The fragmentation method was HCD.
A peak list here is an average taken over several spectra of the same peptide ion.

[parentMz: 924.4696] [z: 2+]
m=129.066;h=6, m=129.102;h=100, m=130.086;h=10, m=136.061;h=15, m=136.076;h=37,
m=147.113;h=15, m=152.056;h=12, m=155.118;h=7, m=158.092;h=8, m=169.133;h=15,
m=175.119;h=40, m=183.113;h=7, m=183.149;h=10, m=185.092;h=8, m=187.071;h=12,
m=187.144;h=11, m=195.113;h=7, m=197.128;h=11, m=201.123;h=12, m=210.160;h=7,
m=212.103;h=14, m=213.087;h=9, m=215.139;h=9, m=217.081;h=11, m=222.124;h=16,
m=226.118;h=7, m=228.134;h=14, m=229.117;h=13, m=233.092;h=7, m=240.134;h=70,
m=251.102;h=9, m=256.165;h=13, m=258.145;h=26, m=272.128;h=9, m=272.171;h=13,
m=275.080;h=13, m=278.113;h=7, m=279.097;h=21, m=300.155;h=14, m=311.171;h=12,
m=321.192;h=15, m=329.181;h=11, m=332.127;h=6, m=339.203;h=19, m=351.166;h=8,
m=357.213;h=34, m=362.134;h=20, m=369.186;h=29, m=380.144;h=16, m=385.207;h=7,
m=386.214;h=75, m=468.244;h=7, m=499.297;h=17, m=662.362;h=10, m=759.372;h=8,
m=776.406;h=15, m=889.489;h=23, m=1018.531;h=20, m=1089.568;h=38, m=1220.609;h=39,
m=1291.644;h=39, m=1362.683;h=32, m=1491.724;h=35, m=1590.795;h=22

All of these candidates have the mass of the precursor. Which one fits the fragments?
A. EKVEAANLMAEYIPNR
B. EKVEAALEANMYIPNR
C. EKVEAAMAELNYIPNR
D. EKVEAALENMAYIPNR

Candidate C: EKVEAAMAELNYIPNR. Tally of matched b and y ions: 11 for A, 11 for B, 16 for C and 11 for D.

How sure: 99%
Peaks accounted for: [(136.076, "Imm-Y"), (158.092, "y(1)-NH3+"), (175.119, "y(1)+"), (201.123, "internal VE-CO"), (212.103, "internal PN"), (228.134, "internal LN"), (229.117, "internal VE"), (240.134, "b(2)-H2O+"), (258.145, "b(2)+"), (272.128, "internal EAA"), (278.113, "internal NY"), (300.155, "internal VEA"), (332.127, "internal MAE"), (339.203, "b(3)-H2O+"), (357.213, "b(3)+"), (369.186, "y(3)-NH3+"), (386.214, "y(3)+"), (468.244, "b(4)-H2O+"), (499.297, "y(4)+"), (662.362, "y(5)+"), (759.372, "b(7)+"), (776.406, "y(6)+"), (889.489, "y(7)+"), (1018.531, "y(8)+"), (1089.568, "y(9)+"), (1220.609, "y(10)+"), (1291.644, "y(11)+"), (1362.683, "y(12)+"), (1491.724, "y(13)+"), (1590.795, "y(14)+")]